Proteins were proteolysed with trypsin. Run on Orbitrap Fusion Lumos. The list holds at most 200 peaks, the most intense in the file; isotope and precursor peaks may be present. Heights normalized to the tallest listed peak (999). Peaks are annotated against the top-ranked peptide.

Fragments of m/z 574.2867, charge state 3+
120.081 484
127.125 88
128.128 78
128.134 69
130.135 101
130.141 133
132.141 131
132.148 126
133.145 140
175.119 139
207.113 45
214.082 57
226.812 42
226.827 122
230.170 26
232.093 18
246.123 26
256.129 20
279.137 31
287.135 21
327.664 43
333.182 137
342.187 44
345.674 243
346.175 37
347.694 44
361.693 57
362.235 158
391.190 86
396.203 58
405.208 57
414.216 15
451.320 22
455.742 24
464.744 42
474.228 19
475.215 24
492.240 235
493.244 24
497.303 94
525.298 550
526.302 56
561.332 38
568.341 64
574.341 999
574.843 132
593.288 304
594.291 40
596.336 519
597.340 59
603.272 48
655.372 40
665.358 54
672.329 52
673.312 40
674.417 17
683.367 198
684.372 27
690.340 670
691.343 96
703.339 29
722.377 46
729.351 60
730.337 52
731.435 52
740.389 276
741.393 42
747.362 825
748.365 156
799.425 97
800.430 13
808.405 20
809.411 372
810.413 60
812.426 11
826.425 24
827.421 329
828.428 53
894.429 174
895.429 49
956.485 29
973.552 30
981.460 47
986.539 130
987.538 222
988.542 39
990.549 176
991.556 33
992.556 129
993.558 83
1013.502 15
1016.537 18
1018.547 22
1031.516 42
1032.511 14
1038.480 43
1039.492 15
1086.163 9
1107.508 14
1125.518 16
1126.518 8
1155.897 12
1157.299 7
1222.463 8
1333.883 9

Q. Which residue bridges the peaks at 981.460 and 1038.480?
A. The observed gap, 57.020, agrees with the residue mass of glycine (G), 57.021.

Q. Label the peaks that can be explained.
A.
175.119 y1+ +R
391.190 y3+ +SE
492.240 y4+ +T
593.288 y5+ +T
690.340 y6+ +P
345.674 y6++
747.362 y7+ +G
894.429 y8+ +F
981.460 y9+ +S
1038.480 y10+ +G
1125.518 y11+ +S
362.235 b1+ +(+304.21)-G
525.298 b2+ +Y
596.336 b3+ +A
683.367 b4+ +S
740.389 b5+ +G
827.421 b6+ +S
1031.516 b8+ +FG
287.135 y2-NH3+
474.228 y4-H2O+
475.215 y4-NH3+
672.329 y6-H2O+
673.312 y6-NH3+
729.351 y7-H2O+
730.337 y7-NH3+
1107.508 y11-H2O+
665.358 b4-H2O+
722.377 b5-H2O+
809.411 b6-H2O+
956.485 b7-H2O+
1013.502 b8-H2O+
497.303 a2+
568.341 a3+
655.372 a4+
799.425 a6+
214.082 internal SGS-H2O
232.093 internal SGS
256.129 internal GPT
120.081 Imm-F
127.125 tag reporter
128.128 tag reporter
128.134 tag reporter
130.135 tag reporter
130.141 tag reporter
132.141 tag reporter
132.148 tag reporter
133.145 tag reporter
346.175 y6++ isotope
493.244 y4+ isotope
526.302 b2+ isotope
594.291 y5+ isotope
597.340 b3+ isotope
684.372 b4+ isotope
691.343 y6+ isotope
741.393 b5+ isotope
748.365 y7+ isotope
800.430 a6+ isotope
810.413 b6-H2O+ isotope
828.428 b6+ isotope
895.429 y8+ isotope
1032.511 b8+ isotope
1039.492 y10+ isotope
1126.518 y11+ isotope

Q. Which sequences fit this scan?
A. (+304.21)-GYASGSFGPTTSER - 99%

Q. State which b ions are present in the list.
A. b1, b2, b3, b4, b5, b6 and b8.

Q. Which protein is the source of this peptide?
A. Fumarate hydratase class I (fumB, Q6ML67), residues 499 to 512.

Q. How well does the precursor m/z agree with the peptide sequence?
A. The deviation from the calculated m/z of 574.2869 is -0.3 ppm.

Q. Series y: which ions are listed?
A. y1, y3, y4, y5, y6, y7, y8, y9, y10 and y11.